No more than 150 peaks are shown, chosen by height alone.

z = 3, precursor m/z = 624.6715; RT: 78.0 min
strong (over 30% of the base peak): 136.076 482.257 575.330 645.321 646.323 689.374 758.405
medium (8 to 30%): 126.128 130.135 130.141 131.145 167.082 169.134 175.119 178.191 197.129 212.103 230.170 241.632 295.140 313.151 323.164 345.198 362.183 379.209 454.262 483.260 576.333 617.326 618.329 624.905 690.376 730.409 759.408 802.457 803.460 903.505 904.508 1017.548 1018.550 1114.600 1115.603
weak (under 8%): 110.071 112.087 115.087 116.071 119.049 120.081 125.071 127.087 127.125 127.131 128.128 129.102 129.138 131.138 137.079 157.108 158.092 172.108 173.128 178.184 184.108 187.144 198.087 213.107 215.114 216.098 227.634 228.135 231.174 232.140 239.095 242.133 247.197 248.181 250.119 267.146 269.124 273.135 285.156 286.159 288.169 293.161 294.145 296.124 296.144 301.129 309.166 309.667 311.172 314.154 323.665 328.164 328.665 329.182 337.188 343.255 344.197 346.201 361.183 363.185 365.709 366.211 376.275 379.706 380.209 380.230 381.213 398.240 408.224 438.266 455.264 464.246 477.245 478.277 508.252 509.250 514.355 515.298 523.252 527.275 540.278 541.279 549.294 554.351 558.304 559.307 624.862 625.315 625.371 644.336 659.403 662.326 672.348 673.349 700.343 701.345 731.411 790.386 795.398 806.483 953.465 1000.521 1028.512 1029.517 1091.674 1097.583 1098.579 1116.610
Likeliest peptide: (+229.16)-DHYIPNTLNPVFGR, 0.99
Elemental formula: C83[13C]4H131N22[15N]O23
Calculated monoisotopic mass: 1870.9893 Da
Matched intensity: 82%
Bond coverage: 13 of 13
Species: Homo sapiens
Precursor neutral mass: 1870.993 Da
Fragment assignments: 482.257 [b2]; 645.321 [b3]; 136.076 [Y immonium]; 575.330 [y5]; 758.405 [b4]; 646.323 [b3 13C]; 689.374 [y6]; 212.103 [int. PN]; 617.326 [a3]; 345.198 [b1]; 483.260 [b2 13C]; 576.333 [y5 13C]; 313.151 [int. PNT]; 759.408 [b4 13C]; 295.140 [int. PNT-H2O]; 454.262 [a2]; 690.376 [y6 13C]; 1114.600 [y10]; 175.119 [y1]; 230.170 [intact tag]; 618.329 [a3 13C]; 802.457 [y7]; 903.505 [y8]; 362.183 [y3-NH3]; 730.409 [a4]; 130.141 [reporter ion]; 379.209 [y3]; 904.508 [y8 13C]; 1018.550 [y9 13C]; 131.145 [reporter ion]; 126.128 [reporter ion]; 1017.548 [y9]; 323.164 [b3++]; 241.632 [b2++]; 803.460 [y7 13C]; 130.135 [reporter ion]; 169.134 [int. PV-CO]; 197.129 [int. PV]; 184.108 [int. PN-CO]; 311.172 [int. NPV]; 129.138 [reporter ion]; 127.125 [reporter ion]; 127.131 [reporter ion]; 131.138 [reporter ion]; 558.304 [y5-NH3]; 137.079 [Y immonium 13C]; 731.411 [a4 13C]; 232.140 [y2]; 478.277 [y4]; 120.081 [F immonium]; 314.154 [int. PNT 13C]; 455.264 [a2 13C]; 110.071 [H immonium]; 216.098 [int. NT]; 1097.583 [y10-NH3]; 215.114 [y2-NH3]; 158.092 [y1-NH3]; 128.128 [reporter ion]; 1098.579 [y10-NH3 13C]; 344.197 [int. PVF]; 380.209 [y3 13C]; 346.201 [b1 13C]; 672.348 [y6-NH3]; 296.144 [int. PNT-H2O 13C]; 242.133 [b2++ 13C]; 228.135 [int. LN]; 213.107 [int. PN 13C]; 288.169 [y5++]; 540.278 [int. PNTLN]; 559.307 [y5-NH3 13C]; 363.185 [y3-NH3 13C]; 329.182 [int. NTL]; 198.087 [int. NT-H2O]; 157.108 [y1-H2O]; 231.174 [intact tag 13C]; 323.665 [b3++ 13C]; 379.706 [b4++]; 1000.521 [y9-NH3]; 301.129 [int. HY]; 549.294 [y10-NH3++]; 541.279 [int. PNTLN 13C]; 464.246 [b2-H2O]; 112.087 [R-NH3 immonium]; 273.135 [int. HY-CO]

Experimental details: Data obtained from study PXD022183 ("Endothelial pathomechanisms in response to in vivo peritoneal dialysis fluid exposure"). Biological source: Homo sapiens. Proteins were proteolysed with trypsin. Precursors were fragmented using HCD; instrument: Q Exactive.